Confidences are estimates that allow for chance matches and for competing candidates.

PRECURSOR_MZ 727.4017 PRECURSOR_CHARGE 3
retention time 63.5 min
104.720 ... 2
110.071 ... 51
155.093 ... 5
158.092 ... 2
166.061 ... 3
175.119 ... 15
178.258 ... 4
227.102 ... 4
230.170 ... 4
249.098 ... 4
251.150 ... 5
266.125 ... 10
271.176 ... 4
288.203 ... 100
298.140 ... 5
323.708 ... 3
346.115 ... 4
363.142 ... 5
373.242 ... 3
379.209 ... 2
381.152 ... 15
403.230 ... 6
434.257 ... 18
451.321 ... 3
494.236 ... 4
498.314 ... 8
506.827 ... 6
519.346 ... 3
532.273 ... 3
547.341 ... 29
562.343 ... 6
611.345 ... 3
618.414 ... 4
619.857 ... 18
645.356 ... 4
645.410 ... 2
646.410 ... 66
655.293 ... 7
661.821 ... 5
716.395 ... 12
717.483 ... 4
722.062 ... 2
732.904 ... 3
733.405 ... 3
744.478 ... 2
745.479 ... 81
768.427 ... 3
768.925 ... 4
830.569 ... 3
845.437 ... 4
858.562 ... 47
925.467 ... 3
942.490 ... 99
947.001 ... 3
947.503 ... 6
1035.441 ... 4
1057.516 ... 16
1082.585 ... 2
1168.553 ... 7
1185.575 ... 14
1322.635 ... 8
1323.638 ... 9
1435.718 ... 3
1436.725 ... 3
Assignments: 175.119 is y1 +R | 288.203 is y2 +I | 403.230 is y3 +D | 532.273 is y4 +E | 645.356 is y5 +L | 716.395 is y6 +A | 845.437 is y7 +E | 942.490 is y8 +P | 1057.516 is y9 +D | 1185.575 is y10 +Q | 1322.635 is y11 +H | 661.821 is y11^2+ | 1435.718 is y12 +I | 434.257 is b1 +[+304.2071]-E | 547.341 is b2 +I | 646.410 is b3 +V | 745.479 is b4 +V | 858.562 is b5 +I | 498.314 is b6^2+ +H | 562.343 is b7^2+ +Q | 619.857 is b8^2+ +D | 732.904 is b10^2+ +PE | 768.427 is b11^2+ +A | 947.001 is b14^2+ +LED | 158.092 is y1-NH3 | 271.176 is y2-NH3 | 925.467 is y8-NH3 | 1168.553 is y10-NH3 | 611.345 is b8-NH3^2+ | 519.346 is a2 | 618.414 is a3 | 717.483 is a4 | 830.569 is a5 | 227.102 is PE internal | 251.150 is IH internal | 266.125 is HQ internal | 298.140 is PEA internal | 379.209 is IHQ internal | 381.152 is HQD internal | 494.236 is IHQD internal | 655.293 is PEALED internal | 110.071 is immonium H | 733.405 is b10^2+ isotope | 768.925 is b11^2+ isotope | 947.503 is b14^2+ isotope | 1323.638 is y11 isotope | 1436.725 is y12 isotope
Proposed sequence: [+304.2071]-EIVVIHQDPEALEDIR
Est. probability: 0.99
Modified residues: a TMTpro tag on the N-terminus; Bonds covered: 15 of 15; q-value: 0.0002; Organism: Mus musculus; Measured neutral mass: 2179.183 Da

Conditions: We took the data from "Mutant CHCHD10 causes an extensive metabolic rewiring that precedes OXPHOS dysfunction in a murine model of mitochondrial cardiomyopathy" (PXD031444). Sample species: Mus musculus. Sample details: material: heart. Digest: trypsin. Spectra were recorded on Orbitrap Fusion Lumos using HCD fragmentation.